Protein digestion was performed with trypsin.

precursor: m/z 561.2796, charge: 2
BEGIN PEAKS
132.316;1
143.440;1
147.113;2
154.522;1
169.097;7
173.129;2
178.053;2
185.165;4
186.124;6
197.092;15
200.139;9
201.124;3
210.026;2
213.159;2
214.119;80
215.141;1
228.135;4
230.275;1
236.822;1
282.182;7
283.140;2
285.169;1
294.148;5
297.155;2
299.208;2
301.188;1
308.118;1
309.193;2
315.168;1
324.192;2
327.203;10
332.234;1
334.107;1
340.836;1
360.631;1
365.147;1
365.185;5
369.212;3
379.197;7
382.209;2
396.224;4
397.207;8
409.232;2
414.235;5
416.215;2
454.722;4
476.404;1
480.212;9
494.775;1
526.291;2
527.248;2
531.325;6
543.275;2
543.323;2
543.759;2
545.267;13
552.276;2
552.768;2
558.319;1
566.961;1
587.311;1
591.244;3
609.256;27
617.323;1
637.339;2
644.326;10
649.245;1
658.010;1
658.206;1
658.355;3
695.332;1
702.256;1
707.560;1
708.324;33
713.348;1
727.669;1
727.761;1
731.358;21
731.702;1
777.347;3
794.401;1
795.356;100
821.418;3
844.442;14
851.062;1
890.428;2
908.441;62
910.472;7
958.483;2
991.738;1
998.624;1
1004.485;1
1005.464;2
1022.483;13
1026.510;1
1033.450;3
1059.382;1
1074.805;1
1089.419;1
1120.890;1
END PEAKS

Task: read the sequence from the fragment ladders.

Precursor (2+) at m/z 561.2796: neutral mass 1120.545 Da.

y ladder from the C-terminus, baseline water + proton = 19.018:
y1 147.113: +128.095 = K
y2 294.148: +147.035 = M(+15.99)
y3 365.185: +71.037 = A
y4 480.212: +115.027 = D
y5 609.256: +129.044 = E
y6 708.324: +99.068 = V
y7 795.356: +87.032 = S
y8 908.441: +113.085 = L/I
y9 1022.483: +114.042 = N
From the end of the y ladder to the whole peptide (MH+): 99.07 = V

For the b series, read from the N-terminus and start from a proton (1.007):
b2 214.119: +213.112 = a mass that would fit G + R, or N + V
b3 327.203: +113.084 = L/I
b4 414.235: +87.032 = S

The match is the peptide VNISVEDAM(ox)K. Its calculated mass is 1120.543 Da. The ladders do not distinguish L from I.

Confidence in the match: high, 99%
Peak assignments:
147.113,y1
294.148,y2
365.185,y3
480.212,y4
609.256,y5
708.324,y6
795.356,y7
908.441,y8
454.722,y8^2
1022.483,y9
214.119,b2
327.203,b3
414.235,b4
301.188,y3-CH4SO
416.215,y4-CH4SO
591.244,y5-H2O
644.326,y6-CH4SO
731.358,y7-CH4SO
777.347,y7-H2O
844.442,y8-CH4SO
890.428,y8-H2O
958.483,y9-CH4SO
1005.464,y9-NH3
197.092,b2-NH3
309.193,b3-H2O
396.224,b4-H2O
397.207,b4-NH3
186.124,a2
299.208,a3
552.276,p-H2O^2
552.768,p-NH3^2
173.129,internal IS-CO
200.139,internal NI-CO
201.124,internal IS
228.135,internal NI
297.155,internal NIS-H2O
315.168,internal NIS
334.107,internal DAM(ox)